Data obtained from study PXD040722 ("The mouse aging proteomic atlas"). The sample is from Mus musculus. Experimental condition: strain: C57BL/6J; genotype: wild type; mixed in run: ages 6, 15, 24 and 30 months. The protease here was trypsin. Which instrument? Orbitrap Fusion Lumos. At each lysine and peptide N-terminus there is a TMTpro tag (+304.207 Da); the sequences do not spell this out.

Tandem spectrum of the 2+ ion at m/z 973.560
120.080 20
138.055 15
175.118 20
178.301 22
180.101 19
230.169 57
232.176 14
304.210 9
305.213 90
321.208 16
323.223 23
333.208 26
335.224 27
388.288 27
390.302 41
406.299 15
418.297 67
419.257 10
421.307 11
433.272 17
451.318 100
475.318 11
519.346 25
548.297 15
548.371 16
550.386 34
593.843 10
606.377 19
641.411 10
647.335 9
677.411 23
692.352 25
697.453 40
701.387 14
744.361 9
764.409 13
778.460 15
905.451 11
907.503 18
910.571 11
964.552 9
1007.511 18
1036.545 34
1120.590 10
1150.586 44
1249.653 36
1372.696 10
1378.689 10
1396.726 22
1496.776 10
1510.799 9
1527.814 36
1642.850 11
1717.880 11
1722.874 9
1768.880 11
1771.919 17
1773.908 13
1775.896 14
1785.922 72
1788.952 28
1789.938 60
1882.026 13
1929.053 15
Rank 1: ITSATEENVFVK
Certainty: confident
Elemental formula: C75[13C]14H146N16[15N]4O27
Calculated mass: 1945.1017 Da
Backbone bonds with an ion: 11 of 11
Observed mass: 1945.105 Da
Order not fixed by the main ion series: none
Fragment matches:
120.080 20 imm(F)
138.055 15 unassigned
175.118 20 unassigned
178.301 22 unassigned
180.101 19 unassigned
230.169 57 unassigned
232.176 14 unassigned
304.210 9 unassigned
305.213 90 tag ion
321.208 16 unassigned
323.223 23 unassigned
333.208 26 unassigned
335.224 27 unassigned
388.288 27 unassigned
390.302 41 a1
406.299 15 unassigned
418.297 67 b1
419.257 10 unassigned
421.307 11 unassigned
433.272 17 unassigned
451.318 100 y1
475.318 11 unassigned
519.346 25 b2
548.297 15 unassigned
548.371 16 unassigned
550.386 34 y2
593.843 10 unassigned
606.377 19 b3
641.411 10 unassigned
647.335 9 unassigned
677.411 23 b4
692.352 25 unassigned
697.453 40 y3
701.387 14 unassigned
744.361 9 unassigned
764.409 13 unassigned
778.460 15 b5
905.451 11 unassigned
907.503 18 b6
910.571 11 y5
964.552 9 parent-H2O++
1007.511 18 unassigned
1036.545 34 b7
1120.590 10 unassigned
1150.586 44 b8
1249.653 36 b9
1372.696 10 unassigned
1378.689 10 unassigned
1396.726 22 b10
1496.776 10 unassigned
1510.799 9 y11-H2O
1527.814 36 unassigned
1642.850 11 unassigned
1717.880 11 unassigned
1722.874 9 unassigned
1768.880 11 unassigned
1771.919 17 unassigned
1773.908 13 unassigned
1775.896 14 unassigned
1785.922 72 unassigned
1788.952 28 unassigned
1789.938 60 unassigned
1882.026 13 unassigned
1929.053 15 unassigned